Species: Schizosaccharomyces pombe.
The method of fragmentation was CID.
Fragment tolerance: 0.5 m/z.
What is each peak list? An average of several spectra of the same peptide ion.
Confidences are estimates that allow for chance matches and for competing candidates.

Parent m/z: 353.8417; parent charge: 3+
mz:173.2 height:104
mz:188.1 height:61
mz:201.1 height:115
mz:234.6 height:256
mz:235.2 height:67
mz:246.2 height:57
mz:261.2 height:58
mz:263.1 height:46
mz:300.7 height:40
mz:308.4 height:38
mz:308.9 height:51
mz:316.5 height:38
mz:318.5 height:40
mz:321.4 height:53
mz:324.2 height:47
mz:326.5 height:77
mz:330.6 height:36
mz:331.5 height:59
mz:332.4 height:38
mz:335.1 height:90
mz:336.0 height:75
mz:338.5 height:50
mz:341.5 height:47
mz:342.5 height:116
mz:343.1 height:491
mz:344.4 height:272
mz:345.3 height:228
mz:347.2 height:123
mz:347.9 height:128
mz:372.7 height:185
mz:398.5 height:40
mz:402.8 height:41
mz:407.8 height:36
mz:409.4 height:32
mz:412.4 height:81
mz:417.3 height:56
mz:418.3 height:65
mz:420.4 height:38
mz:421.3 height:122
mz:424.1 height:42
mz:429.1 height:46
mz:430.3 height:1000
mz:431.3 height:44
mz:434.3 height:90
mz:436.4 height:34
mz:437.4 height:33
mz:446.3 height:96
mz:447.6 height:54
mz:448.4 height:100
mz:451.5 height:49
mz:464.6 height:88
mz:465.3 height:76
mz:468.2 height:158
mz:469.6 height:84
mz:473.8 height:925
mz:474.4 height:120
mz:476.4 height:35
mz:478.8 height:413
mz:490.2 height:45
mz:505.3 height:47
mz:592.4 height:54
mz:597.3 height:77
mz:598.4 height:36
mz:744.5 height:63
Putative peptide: LSDFEPHSK, 99%
Mods: none | Chemical formula: C47H70N12O16 | Theoretical neutral mass: 1058.5033 Da | Backbone bonds with an ion: 5 of 8 | From protein: ERO1-like protein 1 (ero11, O74401) | Protein positions: 100-108 | Order not fixed by the main ion series: P6-K9
Assignments:
173.2 a2
201.1 b2
234.6 y4++
347.9 parent-H2O+++
372.7 y6++
421.3 y7-H2O++
430.3 y7++
448.4 b8-H2O++
468.2 y4
473.8 y8++
592.4 b5
597.3 y5
598.4 y5 isotope
744.5 y6